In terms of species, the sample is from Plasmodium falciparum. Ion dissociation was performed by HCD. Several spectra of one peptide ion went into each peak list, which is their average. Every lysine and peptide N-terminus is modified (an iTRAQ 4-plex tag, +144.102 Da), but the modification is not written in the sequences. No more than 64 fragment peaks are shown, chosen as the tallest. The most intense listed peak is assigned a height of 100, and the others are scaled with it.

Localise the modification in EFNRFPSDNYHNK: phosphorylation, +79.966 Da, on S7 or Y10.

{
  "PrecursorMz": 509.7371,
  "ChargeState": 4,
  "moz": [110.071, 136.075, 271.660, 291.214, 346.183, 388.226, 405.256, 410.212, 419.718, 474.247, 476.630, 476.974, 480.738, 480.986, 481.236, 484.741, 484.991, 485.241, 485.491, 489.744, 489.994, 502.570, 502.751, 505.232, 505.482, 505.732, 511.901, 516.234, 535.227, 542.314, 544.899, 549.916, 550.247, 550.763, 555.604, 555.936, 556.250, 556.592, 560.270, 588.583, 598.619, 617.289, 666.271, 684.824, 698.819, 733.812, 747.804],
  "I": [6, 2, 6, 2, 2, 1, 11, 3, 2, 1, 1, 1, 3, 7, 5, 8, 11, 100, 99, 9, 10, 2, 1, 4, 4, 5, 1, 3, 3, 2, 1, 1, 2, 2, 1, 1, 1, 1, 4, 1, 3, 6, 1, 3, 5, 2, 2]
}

The modification must be on S7, not on Y10, to fit y5++ at 410.212 and b9++ at 666.271. The modification resides on S7; written in full, EFNRFPS[+79.9663]DNYHNK.

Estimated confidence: 99%
Peaks accounted for: immonium H 110.071 | immonium Y 136.075 | y3++ 271.660 | y1 291.214 | b4++ 346.183 | y2-NH3 388.226 | y2 405.256 | y5++ 410.212 | b5++ 419.718 | precursor-H3PO4++++ 485.241 | precursor-H3PO4++++ 13C 485.491 | b7-H3PO4++ 502.751 | precursor-H2O++++ 505.232 | precursor-NH3++++ 505.482 | precursor-NH3++++ 13C 505.732 | y3 542.314 | y8-H3PO4++ 550.763 | b8-H3PO4++ 560.270 | b9-H3PO4++ 617.289 | b9++ 666.271 | b10-H3PO4++ 698.819 | b10++ 747.804